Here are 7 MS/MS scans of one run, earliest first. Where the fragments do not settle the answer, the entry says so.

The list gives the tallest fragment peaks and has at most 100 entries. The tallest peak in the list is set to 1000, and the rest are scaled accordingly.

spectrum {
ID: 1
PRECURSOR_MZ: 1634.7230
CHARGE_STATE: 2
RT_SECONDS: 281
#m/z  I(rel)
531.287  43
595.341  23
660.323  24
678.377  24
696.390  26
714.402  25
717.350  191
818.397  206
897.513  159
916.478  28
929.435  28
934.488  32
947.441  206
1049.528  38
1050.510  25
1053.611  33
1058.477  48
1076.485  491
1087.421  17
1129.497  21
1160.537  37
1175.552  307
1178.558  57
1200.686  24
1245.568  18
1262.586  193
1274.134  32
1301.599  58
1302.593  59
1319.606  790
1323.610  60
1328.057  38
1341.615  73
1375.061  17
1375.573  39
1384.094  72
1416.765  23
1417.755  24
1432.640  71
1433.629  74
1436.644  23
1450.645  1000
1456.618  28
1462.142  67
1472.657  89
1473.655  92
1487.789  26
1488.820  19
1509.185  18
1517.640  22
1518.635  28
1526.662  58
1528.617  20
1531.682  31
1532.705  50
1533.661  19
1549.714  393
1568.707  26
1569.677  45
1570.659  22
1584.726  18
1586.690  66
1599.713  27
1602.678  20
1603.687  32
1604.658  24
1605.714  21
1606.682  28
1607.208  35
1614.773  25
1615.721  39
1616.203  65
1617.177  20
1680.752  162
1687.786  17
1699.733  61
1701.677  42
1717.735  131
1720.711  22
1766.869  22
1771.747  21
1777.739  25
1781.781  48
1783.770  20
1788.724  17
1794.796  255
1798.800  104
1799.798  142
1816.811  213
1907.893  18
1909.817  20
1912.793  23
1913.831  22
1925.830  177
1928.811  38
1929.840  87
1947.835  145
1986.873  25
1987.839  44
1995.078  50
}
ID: TLEGVLTGYDEYMNMVMGSVEETGEELNR picked at isotope +2 (0.99)
Modifications: none
Formula: C137H216N34O52S3
Theoretical neutral mass: 3265.4465 Da
Backbone bonds with an ion: 20 of 28
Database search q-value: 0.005
Fragment assignments: {"y4": 531.29, "y6": 717.35, "y7": 818.40, "y8": 947.44, "y9": 1076.49, "y10": 1175.55, "y11": 1262.59, "y12": 1319.61, "y13": 1450.65, "y14": 1549.71, "y15": 1680.75, "y16": 1794.80, "y17": 1925.83, "y24^2+": 1384.09, "y25^2+": 1433.63, "y26^2+": 1462.14, "y27^2+": 1526.66, "b7": 714.40, "b9": 934.49, "b11": 1178.56, "b12": 1341.62, "b13": 1472.66, "b14": 1586.69, "b15": 1717.74, "b16": 1816.81, "b17": 1947.84, "y8-18": 929.44, "y9-18": 1058.48, "y12-18": 1301.60, "y13-18": 1432.64, "y24-17^2+": 1375.57, "b6-18": 595.34, "b7-18": 696.39, "b9-18": 916.48, "b11-18": 1160.54, "b12-18": 1323.61, "b14-17": 1569.68, "b15-18": 1699.73, "b16-18": 1798.80, "b16-17": 1799.80, "b17-18": 1929.84, "b18-18": 1986.87, "b18-17": 1987.84, "y12-18 M+1": 1302.59, "b13 M+1": 1473.66}

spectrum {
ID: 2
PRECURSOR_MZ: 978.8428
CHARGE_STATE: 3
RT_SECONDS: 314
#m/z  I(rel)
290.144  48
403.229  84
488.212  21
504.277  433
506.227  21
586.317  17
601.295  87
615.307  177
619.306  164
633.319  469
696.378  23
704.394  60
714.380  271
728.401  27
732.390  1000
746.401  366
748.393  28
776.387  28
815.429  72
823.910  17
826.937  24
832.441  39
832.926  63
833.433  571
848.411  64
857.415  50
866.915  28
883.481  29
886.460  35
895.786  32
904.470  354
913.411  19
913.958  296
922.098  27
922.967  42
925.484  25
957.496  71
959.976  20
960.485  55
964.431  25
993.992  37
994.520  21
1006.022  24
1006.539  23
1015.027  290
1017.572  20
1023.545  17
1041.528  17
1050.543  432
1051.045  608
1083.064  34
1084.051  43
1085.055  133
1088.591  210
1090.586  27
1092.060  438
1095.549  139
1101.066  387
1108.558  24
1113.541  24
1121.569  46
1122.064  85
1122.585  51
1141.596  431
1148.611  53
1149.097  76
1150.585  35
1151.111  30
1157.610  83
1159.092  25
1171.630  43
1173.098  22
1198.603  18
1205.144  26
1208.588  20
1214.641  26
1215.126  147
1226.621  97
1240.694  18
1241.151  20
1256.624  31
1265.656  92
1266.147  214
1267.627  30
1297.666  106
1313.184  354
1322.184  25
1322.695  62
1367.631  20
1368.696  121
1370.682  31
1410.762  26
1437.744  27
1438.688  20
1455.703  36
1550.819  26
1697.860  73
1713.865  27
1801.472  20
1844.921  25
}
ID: TEGFALIPSGLDQVESSILAASLETIDR picked at isotope +2 (0.85)
Modifications: none
Formula: C128H210N32O46
Theoretical neutral mass: 2931.5077 Da
Backbone bonds with an ion: 11 of 27
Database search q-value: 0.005
Fragment assignments: {"y2": 290.14, "y3": 403.23, "y4": 504.28, "y5": 633.32, "y6": 746.40, "y7": 833.43, "y8": 904.47, "y10": 1088.59, "y21^2+": 1101.07, "y22^2+": 1157.61, "b5": 506.23, "b6": 619.31, "b7": 732.39, "b18": 1844.92, "y5-18": 615.31, "y7-18": 815.43, "y8-18": 886.46, "y9-18": 957.50, "y21-18^2+": 1092.06, "y22-18^2+": 1148.61, "y22-17^2+": 1149.10, "y23-18^2+": 1205.14, "y24-17^2+": 1241.15, "b5-18": 488.21, "b6-18": 601.30, "b7-18": 714.38, "a7": 704.39}

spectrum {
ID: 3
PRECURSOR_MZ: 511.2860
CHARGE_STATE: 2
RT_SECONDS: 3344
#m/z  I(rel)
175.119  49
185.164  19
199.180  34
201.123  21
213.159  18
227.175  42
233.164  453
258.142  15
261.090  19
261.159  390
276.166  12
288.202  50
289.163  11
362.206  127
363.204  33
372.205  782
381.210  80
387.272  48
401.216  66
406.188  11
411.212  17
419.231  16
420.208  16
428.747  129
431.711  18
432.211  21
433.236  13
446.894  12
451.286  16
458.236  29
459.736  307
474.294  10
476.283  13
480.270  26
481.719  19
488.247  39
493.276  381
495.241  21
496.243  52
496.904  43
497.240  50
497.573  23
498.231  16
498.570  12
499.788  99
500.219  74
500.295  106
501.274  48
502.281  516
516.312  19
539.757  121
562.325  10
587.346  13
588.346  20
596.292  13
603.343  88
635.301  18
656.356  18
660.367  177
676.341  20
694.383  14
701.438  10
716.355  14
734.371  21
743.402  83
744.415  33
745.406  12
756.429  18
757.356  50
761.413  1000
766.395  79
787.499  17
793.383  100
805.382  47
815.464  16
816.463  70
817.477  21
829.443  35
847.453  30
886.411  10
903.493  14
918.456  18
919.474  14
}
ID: FLTGSEVIR (0.99)
Modifications: none
Formula: C46H76N12O14
Theoretical neutral mass: 1020.5604 Da
Backbone bonds with an ion: 7 of 8
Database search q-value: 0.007
Fragment assignments: {"y1": 175.12, "y2": 288.20, "y3": 387.27, "y4": 516.31, "y5": 603.34, "y6": 660.37, "y7": 761.41, "y7^2+": 381.21, "b2": 261.16, "b3": 362.21, "b4": 419.23, "b6": 635.30, "b7": 734.37, "b8": 847.45, "y7-18": 743.40, "y7-18^2+": 372.21, "y8-18^2+": 428.75, "b4-18": 401.22, "b5-18": 488.25, "b7-18": 716.36, "b8-18": 829.44, "a2": 233.16, "parent-18^2+": 502.28, "int. VI-28": 185.16, "int. VI": 213.16}

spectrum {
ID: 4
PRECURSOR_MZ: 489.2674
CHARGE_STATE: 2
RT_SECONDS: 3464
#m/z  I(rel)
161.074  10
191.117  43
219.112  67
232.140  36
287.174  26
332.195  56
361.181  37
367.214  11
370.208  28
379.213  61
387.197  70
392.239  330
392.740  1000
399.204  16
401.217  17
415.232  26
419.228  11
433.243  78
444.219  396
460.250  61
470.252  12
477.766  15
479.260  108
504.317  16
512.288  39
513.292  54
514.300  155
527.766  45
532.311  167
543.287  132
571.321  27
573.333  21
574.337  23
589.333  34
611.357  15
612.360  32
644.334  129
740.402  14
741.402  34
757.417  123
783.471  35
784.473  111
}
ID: FALTVGPDR picked at isotope +2 (0.99)
Modifications: none
Formula: C44H70N12O13
Theoretical neutral mass: 974.5185 Da
Backbone bonds with an ion: 5 of 8
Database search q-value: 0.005
Fragment assignments: {"y3": 387.20, "y4": 444.22, "y5": 543.29, "y6": 644.33, "y7": 757.42, "y7^2+": 379.21, "b2": 219.11, "b3": 332.20, "b4": 433.24, "b5": 532.31, "b6": 589.33, "y7-18^2+": 370.21, "b4-18": 415.23, "b5-18": 514.30, "b6-18": 571.32, "a2": 191.12, "a5": 504.32, "parent-18^2+": 479.26}

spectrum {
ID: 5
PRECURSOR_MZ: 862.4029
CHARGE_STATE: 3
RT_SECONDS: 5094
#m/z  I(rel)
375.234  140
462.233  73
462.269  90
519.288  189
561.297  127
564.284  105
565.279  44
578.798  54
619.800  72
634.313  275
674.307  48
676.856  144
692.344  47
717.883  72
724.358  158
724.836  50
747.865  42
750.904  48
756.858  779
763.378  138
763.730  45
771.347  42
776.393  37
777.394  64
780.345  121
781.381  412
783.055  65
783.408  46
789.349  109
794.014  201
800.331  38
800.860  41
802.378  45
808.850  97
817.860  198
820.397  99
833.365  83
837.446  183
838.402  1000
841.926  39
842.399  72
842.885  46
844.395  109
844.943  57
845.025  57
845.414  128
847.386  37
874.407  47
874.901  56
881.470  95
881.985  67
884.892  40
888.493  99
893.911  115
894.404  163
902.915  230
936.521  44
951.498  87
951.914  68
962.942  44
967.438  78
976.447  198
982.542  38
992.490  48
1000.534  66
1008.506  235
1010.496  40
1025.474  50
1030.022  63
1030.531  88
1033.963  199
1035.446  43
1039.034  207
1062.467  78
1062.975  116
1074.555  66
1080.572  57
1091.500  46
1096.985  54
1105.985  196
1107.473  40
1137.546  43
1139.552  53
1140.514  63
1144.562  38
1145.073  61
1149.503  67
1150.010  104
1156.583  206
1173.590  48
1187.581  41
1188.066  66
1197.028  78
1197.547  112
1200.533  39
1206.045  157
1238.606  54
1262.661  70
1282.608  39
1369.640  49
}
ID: STSTHELSEDLFTEGLGFDGSSIR (0.99)
Modifications: none
Formula: C110H169N29O43
Theoretical neutral mass: 2584.1929 Da
Backbone bonds with an ion: 13 of 23
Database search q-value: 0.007
Fragment assignments: {"y3": 375.23, "y4": 462.27, "y5": 519.29, "y6": 634.31, "y7": 781.38, "y8": 838.40, "y9": 951.50, "y10": 1008.51, "y11": 1137.55, "y12": 1238.61, "y12^2+": 619.80, "b11": 1200.53, "b12^2+": 674.31, "b13^2+": 724.84, "b14^2+": 789.35, "b15^2+": 817.86, "b16^2+": 874.41, "b17^2+": 902.92, "b18^2+": 976.45, "b19^2+": 1033.96, "b20^2+": 1062.47, "b21^2+": 1105.99, "b22^2+": 1149.50, "b23^2+": 1206.05, "y7-18": 763.38, "y8-18": 820.40, "b14-18^2+": 780.35, "b15-18^2+": 808.85, "b17-18^2+": 893.91, "b18-18^2+": 967.44, "b21-18^2+": 1096.99, "b22-18^2+": 1140.51, "b23-18^2+": 1197.03, "b16^2+ M+1": 874.90, "b20^2+ M+1": 1062.98, "b22^2+ M+1": 1150.01}

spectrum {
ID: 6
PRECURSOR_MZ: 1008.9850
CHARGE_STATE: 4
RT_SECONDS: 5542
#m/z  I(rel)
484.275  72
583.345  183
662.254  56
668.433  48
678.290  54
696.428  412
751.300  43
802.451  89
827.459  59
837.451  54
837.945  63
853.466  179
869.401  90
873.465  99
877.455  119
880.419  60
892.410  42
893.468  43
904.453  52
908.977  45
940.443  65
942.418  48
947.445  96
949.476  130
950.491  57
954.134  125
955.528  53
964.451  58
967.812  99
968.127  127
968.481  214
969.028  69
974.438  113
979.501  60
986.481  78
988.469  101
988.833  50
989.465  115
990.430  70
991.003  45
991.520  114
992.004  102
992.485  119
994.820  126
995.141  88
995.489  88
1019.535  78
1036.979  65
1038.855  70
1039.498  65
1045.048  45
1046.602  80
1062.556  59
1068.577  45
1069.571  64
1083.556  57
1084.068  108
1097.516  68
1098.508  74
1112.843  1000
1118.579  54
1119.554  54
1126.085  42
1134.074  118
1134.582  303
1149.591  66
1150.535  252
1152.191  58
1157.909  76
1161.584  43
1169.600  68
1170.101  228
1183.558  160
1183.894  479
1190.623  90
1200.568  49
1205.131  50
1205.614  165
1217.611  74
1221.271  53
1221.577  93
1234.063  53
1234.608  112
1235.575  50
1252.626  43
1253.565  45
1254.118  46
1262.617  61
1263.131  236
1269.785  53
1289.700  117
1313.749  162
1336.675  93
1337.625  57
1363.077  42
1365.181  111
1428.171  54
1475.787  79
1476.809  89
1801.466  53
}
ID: ADIAIVLPPYEANDAVKNSTPDLFDDGGFVVTDEHMR picked at isotope +1 (0.45) / ADIAIVLPPYEAN[Deamidated]DAVKNSTPDLFDDGGFVVTDEHMR (0.05)
A deamidated peptide is hard to tell from a heavier isotope of the unmodified one.
Fragment assignments under the best match: {"y8": 986.48, "y15^2+": 869.40, "y30^3+": 1112.84, "y31^3+": 1150.54, "y32^3+": 1183.56, "b5": 484.28, "b6": 583.35, "b7": 696.43, "b19^2+": 991.52, "a7": 668.43, "y32^3+ M+1": 1183.89}

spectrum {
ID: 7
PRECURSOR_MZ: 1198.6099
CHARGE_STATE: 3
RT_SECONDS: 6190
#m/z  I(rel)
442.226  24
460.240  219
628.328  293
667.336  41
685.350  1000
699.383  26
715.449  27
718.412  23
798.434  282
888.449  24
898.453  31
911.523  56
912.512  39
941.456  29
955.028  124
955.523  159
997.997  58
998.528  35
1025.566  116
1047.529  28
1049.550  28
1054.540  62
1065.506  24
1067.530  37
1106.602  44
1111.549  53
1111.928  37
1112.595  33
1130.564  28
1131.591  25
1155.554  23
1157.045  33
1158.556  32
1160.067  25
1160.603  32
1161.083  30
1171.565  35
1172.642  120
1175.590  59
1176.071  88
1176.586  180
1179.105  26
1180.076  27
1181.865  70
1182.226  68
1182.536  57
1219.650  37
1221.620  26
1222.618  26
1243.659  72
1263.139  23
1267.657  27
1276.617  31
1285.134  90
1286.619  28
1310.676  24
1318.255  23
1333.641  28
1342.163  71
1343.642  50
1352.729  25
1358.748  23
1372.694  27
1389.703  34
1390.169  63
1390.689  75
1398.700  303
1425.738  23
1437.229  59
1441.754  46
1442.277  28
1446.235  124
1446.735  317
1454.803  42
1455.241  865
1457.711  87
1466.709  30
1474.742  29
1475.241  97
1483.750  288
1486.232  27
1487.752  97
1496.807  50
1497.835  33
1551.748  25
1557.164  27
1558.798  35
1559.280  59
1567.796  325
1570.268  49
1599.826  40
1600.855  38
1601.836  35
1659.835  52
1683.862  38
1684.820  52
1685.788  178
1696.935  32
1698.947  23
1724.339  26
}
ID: VQ[Deamidated]TSTDLDLSTLSHGEPVLLNEAFNIIGPAPSEK (0.45)
Fragment assignments: {"y4": 460.24, "y6": 628.33, "y7": 685.35, "y8": 798.43, "y9": 911.52, "y10": 1025.57, "y11": 1172.64, "y12": 1243.66, "y13": 1372.69, "y15": 1599.83, "y18^2+": 955.03, "y25^2+": 1310.68, "b16": 1685.79, "b18^2+": 941.46, "b19^2+": 998.00, "b20^2+": 1054.54, "b21^2+": 1111.55, "b22^2+": 1176.07, "b24^2+": 1285.13, "b25^2+": 1342.16, "b26^2+": 1398.70, "b27^2+": 1455.24, "b28^2+": 1483.75, "b30^2+": 1567.80, "b32^2+": 1659.84, "b33^2+": 1724.34, "y4-18": 442.23, "y7-18": 667.34, "b24-17^2+": 1276.62, "b25-17^2+": 1333.64, "b26-18^2+": 1389.70, "b26-17^2+": 1390.17, "b27-18^2+": 1446.24, "b27-17^2+": 1446.74, "b28-18^2+": 1474.74, "b28-17^2+": 1475.24, "b30-18^2+": 1558.80, "b30-17^2+": 1559.28, "y18^2+ M+1": 955.52}

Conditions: Digestion was done with trypsin. The spectra come from LTQ Orbitrap Velos, and fragmentation was by CID.